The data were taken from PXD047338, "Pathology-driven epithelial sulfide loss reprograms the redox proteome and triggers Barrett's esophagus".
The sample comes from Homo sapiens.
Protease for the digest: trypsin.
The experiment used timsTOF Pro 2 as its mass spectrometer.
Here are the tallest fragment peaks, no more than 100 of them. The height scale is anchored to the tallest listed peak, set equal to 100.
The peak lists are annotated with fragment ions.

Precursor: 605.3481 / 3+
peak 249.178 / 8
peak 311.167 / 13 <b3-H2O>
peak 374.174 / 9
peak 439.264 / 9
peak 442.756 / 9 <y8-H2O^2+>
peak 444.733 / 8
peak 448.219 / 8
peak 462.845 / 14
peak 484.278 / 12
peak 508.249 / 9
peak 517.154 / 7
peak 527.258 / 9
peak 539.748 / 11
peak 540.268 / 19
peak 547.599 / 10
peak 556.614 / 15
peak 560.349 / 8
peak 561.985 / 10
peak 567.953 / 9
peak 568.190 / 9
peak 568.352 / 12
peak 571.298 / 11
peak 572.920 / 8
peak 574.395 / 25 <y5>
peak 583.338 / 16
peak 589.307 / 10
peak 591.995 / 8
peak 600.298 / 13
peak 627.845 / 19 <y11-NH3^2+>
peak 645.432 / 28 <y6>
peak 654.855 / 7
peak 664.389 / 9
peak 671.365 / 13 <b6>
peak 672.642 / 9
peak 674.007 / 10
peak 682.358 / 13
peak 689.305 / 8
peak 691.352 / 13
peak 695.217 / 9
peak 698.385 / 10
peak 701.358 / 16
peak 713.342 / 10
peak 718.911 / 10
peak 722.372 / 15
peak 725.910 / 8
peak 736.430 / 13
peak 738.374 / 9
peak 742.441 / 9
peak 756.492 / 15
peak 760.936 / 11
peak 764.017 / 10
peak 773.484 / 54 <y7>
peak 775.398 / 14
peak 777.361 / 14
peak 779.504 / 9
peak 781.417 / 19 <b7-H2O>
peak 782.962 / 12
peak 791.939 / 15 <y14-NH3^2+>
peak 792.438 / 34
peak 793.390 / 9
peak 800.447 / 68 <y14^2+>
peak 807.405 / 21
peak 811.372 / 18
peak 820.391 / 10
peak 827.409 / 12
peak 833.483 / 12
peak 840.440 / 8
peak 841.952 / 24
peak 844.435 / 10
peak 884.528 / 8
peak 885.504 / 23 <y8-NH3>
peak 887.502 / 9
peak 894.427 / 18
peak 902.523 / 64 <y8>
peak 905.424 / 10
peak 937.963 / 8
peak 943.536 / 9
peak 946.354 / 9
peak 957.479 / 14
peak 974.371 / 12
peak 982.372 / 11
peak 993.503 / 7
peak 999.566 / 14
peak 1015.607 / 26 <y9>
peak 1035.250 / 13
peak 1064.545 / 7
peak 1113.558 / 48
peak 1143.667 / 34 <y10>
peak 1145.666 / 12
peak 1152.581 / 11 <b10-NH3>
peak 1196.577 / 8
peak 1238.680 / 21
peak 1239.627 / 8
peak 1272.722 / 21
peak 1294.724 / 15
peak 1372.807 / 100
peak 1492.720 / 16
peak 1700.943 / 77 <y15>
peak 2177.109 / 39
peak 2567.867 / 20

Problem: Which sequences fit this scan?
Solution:
1) ITNLTQQLEQASIVKK - confident, 99%

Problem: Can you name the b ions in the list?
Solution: b6.

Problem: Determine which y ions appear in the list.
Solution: y5, y6, y7, y8, y9, y10, y14 and y15.

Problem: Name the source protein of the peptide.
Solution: Desmoplakin (DSP, P15924), residues 1612 to 1627.

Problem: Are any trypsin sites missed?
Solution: The peptide has 1, after K15.